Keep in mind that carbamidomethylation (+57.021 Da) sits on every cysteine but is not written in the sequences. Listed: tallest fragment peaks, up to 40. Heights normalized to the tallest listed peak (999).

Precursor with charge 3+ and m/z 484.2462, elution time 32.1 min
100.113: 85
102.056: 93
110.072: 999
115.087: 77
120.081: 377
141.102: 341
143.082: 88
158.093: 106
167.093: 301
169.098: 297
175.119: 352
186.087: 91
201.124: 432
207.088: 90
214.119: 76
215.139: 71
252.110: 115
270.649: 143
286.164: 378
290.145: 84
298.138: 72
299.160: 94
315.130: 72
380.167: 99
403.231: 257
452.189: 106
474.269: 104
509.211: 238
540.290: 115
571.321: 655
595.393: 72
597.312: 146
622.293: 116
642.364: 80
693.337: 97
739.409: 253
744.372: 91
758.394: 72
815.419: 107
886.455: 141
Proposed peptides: unassigned

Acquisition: The sample analysed here came from Homo sapiens. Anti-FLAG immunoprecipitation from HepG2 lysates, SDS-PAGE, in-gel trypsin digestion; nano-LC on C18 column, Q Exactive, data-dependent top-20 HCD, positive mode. Recorded for this sample: strain: HepG2; material: cells; genotype: FLAG-tagged Fam20C overexpression; extract: anti-FLAG immunoprecipitation, in-gel digest. Digestion protease: trypsin. For these measurements the instrument was Q Exactive and fragmentation was done by HCD.